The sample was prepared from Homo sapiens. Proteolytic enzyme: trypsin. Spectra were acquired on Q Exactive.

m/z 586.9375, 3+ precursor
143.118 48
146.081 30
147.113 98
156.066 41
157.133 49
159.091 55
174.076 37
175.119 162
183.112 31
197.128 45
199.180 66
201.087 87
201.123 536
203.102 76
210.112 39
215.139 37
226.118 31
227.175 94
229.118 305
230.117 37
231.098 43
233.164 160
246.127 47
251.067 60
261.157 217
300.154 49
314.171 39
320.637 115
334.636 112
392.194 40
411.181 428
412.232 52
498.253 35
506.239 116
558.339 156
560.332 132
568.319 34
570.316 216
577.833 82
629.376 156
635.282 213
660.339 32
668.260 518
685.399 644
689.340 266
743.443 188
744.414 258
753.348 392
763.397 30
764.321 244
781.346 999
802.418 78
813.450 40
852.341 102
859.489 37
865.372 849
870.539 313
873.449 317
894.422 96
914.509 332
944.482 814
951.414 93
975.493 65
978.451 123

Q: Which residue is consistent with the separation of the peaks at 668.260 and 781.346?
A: The two peaks differ by 113.086; this matches leucine or isoleucine (L/I), residue mass 113.084.

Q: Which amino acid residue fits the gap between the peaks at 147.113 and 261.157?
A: The distance between the peaks is 114.044, which fits the residue mass of asparagine (N), 114.043.

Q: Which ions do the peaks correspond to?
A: y1 147.113 | a2 246.127 | y2 261.157 | b5^2 334.636 | y3 392.194 | b3 411.181 | y4 506.239 | y5 635.282 | b5 668.260 | a6 753.348 | y6 764.321 | b6 781.346 | y7 865.372 | b7 894.422 | y8 978.451

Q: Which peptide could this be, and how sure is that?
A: C[Carbamidomethyl]IHPC[Carbamidomethyl]IITEENMNK
Reliability: very strong

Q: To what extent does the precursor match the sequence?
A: theoretical_mz=586.9372; error=+0.4 ppm.

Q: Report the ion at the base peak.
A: The signal at m/z 781.346 is annotated b6: the first 6 residues (CIHPCI), charge 1+.